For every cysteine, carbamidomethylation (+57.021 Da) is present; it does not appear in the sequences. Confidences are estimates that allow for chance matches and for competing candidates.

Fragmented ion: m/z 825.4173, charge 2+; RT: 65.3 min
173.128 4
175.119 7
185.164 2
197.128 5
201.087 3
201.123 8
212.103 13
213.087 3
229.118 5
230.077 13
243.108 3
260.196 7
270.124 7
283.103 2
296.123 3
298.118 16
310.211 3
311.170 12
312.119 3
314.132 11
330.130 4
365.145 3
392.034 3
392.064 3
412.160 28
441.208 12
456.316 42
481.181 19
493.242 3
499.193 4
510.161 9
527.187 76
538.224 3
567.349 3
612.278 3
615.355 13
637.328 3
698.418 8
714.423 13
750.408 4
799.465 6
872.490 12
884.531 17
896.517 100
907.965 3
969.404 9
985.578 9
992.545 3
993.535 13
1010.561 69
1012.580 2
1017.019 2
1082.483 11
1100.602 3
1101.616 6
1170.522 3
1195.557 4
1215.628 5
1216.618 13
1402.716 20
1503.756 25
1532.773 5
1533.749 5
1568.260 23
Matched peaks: 260.196: y2 +IK; 456.316: y4 +PV; 698.418: y6 +NQ; 799.465: y7 +T; 896.517: y8 +P; 1010.561: y9 +N; 298.118: b2 +[Gln->pyro-Glu]-QW; 412.160: b3 +N; 527.187: b4 +D; 567.349: y5-NH3; 992.545: y9-H2O; 993.535: y9-NH3; 510.161: b4-NH3; 270.124: a2; 499.193: a4; 197.128: PV internal; 201.123: DI-CO internal; 212.103: NP internal; 229.118: DI internal; 230.077: ND internal; 243.108: NQ internal; 310.211: PVI internal; 441.208: PTNQ internal; 637.328: PTNQPV internal
Assignment: [Gln->pyro-Glu]-QWNDINPTNQPVIK
Estimated confidence: 0.99
Elemental formula: C74H112N20O23
Error: -0.5 ppm
Explained intensity: 60%
Backbone bonds with an ion: 9 of 13
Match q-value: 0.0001
Source protein: Reticulocalbin-3 (A0A3Q0KPD3)
Protein positions: 112-125
Species: Schistosoma mansoni
Observed mass: 1648.820 Da
Residues whose order the peaks leave open: Q1-W2, N9-Q10, P11-V12, I13-K14
Probable second peptide in the scan: EAEIGGLSGKFEDEQGLVAQLQR/3 at m/z 825.42, with 175.119: y1; 201.087: b2; 330.130: b3; 615.355: y5; 714.423: y6; 884.531: y8; 1532.773: y13

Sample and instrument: The sample analysed here came from Schistosoma mansoni. The sample: material: esophageal fragment of adult worm; time: adult, 45 days after mouse infection. The digest was prepared with trypsin. Analysis was carried out on Q Exactive HF.